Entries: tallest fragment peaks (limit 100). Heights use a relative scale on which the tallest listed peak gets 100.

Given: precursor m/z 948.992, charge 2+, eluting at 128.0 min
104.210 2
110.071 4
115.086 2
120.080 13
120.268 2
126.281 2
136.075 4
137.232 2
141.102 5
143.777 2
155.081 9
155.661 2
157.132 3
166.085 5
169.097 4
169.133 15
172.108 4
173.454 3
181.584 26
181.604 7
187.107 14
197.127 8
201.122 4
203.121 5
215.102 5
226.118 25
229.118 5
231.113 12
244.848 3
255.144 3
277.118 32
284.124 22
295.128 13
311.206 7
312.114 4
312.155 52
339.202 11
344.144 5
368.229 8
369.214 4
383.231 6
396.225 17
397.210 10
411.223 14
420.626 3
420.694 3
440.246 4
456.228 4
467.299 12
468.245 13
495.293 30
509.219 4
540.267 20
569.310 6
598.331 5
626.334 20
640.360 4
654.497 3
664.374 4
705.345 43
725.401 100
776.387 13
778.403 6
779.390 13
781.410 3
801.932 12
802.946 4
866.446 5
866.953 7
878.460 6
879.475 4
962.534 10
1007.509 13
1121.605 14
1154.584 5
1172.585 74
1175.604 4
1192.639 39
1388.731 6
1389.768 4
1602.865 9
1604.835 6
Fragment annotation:
- 166.085: y1
- 295.128: y2
- 509.219: y4
- 705.345: y6
- 776.387: y7
- 1172.585: y11
- 231.113: b2
- 456.228: b5
- 569.310: b6
- 626.334: b7
- 725.401: b8
- 1121.605: b12
- 1192.639: b13
- 1602.865: b17
- 277.118: y2-H2O
- 1154.584: y11-H2O
- 203.121: a2
- 141.102: PA-CO internal
- 155.081: PG internal
- 169.097: PA internal
- 169.133: VP-CO internal
- 187.107: VD-CO internal
- 197.127: VP internal
- 201.122: DL-CO internal
- 215.102: VD internal
- 226.118: PGA internal
- 229.118: DL internal
- 284.124: PAD internal
- 312.155: PVD internal
- 339.202: PGAL internal
- 344.144: DVE internal
- 396.225: PGALG internal
- 397.210: PADL internal
- 411.223: PVDV internal
- 468.245: PADLA internal
- 495.293: PGALGV internal
- 540.267: PVDVE internal
- 120.080: Imm-F
Sequence: MVPGALGVPADLAPVDVEF
Match confidence: 99%
PTMs: none; Molecular formula: C87H137N19O26S; Matched intensity: 74%; Protein: Periaxin (PRX, Q9BXM0); Protein positions: 140-158; Residues the ladder does not order: M1-V2, P3-A5, P9-L12, P14-V15, D16-V17

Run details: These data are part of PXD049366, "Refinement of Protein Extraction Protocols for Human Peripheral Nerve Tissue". Sample organism: Homo sapiens. Sample conditions: material: sural nerve tissue, fresh frozen; extract: RIPA buffer then 8 M urea, Bullet Blender; dose: 10000 µg tissue. Peptides were generated by digestion with trypsin. Precursors were fragmented using HCD; instrument: Orbitrap Eclipse.